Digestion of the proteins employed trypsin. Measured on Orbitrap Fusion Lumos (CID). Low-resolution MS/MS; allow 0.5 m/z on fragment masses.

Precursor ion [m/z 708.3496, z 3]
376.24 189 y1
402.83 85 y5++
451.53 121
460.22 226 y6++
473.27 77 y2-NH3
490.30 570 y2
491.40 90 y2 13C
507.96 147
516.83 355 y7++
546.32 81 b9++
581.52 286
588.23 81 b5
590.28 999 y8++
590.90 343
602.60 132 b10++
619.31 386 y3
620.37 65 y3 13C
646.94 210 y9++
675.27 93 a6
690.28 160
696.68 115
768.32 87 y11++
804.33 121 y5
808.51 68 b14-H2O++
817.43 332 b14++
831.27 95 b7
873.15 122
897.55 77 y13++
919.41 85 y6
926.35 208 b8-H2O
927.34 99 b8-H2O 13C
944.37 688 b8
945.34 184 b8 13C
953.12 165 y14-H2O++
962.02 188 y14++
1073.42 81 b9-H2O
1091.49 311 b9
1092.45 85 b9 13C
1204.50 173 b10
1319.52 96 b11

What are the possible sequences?
TVEEEDQIFLDGQENK[TMT6plex]
Estimated probability: 0.99

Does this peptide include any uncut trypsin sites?
None present.

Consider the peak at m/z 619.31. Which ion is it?
m/z 619.31, ion y3, the last 3 residues (ENK), charge 1+.

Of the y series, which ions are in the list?
y1, y2, y3, y5, y6, y7, y8, y9, y11, y13 and y14.